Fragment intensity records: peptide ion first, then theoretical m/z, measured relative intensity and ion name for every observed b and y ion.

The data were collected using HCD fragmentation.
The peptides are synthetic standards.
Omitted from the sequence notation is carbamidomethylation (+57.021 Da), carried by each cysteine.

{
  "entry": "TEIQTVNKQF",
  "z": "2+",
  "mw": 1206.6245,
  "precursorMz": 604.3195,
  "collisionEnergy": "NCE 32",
  "mass_to_charge": [166.086,231.098,294.145,344.182,422.240,432.732,457.751,472.240,489.274,521.780,536.283,573.288,635.351,672.356,736.399,786.399,864.457,914.494,977.541,1042.553,1106.584],
  "abundance": [122,1000,86,124,100,5,13,50,7,7,139,33,64,18,172,10,75,11,76,27,7],
  "ann": ["y1","b2","y2","b3","y3","y7^2","b8^2","b4","y8^2","b9^2","y4","b5","y5","b6","y6","b7","y7","b8","y8","b9","y9"]
}

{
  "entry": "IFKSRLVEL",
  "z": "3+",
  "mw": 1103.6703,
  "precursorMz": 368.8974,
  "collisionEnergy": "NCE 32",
  "mass_to_charge": [132.102,261.160,316.698,358.719,373.240,422.766,422.774,476.287,487.295,629.398,632.388,716.430,745.472,844.525,844.540],
  "abundance": [1000,158,403,46,184,82,82,19,62,30,367,454,147,154,154],
  "ann": ["y1","b2","b5^2","y6^2","b6^2","y7^2","b7^2","b4","b8^2","y5","b5","y6","b6","y7","b7"]
}

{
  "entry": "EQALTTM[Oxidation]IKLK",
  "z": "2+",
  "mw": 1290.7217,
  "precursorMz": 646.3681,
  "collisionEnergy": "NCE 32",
  "mass_to_charge": [147.113,258.108,260.197,329.146,375.233,388.292,425.757,442.230,482.299,501.376,517.818,543.277,581.847,644.325,648.411,749.459,791.360,850.507,904.444,963.591,1034.628,1145.623],
  "abundance": [353,650,309,500,24,319,93,48,89,156,142,17,30,11,157,464,14,1000,19,402,587,25],
  "ann": ["y1","b2","y2","b3","y6^2","y3","y7^2","b4","y8^2","y4","y9^2","b5","y10^2","b6","y5","y6","b7","y7","b8","y8","y9","b10"]
}

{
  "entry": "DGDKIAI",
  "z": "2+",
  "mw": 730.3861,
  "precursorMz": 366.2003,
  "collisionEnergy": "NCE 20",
  "mass_to_charge": [132.102,173.056,203.139,265.134,280.176,288.083,300.653,308.687,316.223,416.178,444.318,529.262,559.345,600.299,616.366],
  "abundance": [807,145,316,3,2,37,44,28,18,138,104,352,251,1000,119],
  "ann": ["y1","b2","y2","b5^2","y5^2","b3","b6^2","y6^2","y3","b4","y4","b5","y5","b6","y6"]
}

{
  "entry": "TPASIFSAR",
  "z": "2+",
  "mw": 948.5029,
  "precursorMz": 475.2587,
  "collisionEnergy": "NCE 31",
  "mass_to_charge": [175.119,199.108,270.145,333.188,357.177,424.735,470.261,480.257,593.341,680.373,751.410,848.462],
  "abundance": [182,379,175,97,93,1000,44,509,317,842,859,136],
  "ann": ["y1","b2","b3","y3","b4","y8^2","b5","y4","y5","y6","y7","y8"]
}

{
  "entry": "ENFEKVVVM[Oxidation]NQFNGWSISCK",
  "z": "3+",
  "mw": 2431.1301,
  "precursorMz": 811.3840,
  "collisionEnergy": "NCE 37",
  "mass_to_charge": [147.113,244.093,307.143,391.161,394.175,507.260,520.204,594.292,747.367,780.371,837.392,846.436,945.504,951.435,1098.504],
  "abundance": [365,312,524,158,1000,220,146,542,325,129,279,153,121,232,169],
  "ann": ["y1","b2","y2","b3","y3","y4","b4","y5","b6","y6","y7","b7","b8","y8","y9"]
}

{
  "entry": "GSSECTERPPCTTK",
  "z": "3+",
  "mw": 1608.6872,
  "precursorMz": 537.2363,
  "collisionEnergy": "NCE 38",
  "mass_to_charge": [145.061,147.113,248.160,349.208,352.176,430.226,494.748,509.239,545.271,606.292,625.287,689.808,703.344,733.324,988.488,1089.536,1249.566],
  "abundance": [361,598,298,150,80,120,96,84,546,94,1000,340,457,460,108,85,84],
  "ann": ["b2","y1","y2","y3","y6^2","y7^2","y8^2","y4","y9^2","y5","y10^2","y11^2","y6","y12^2","y8","y9","y10"]
}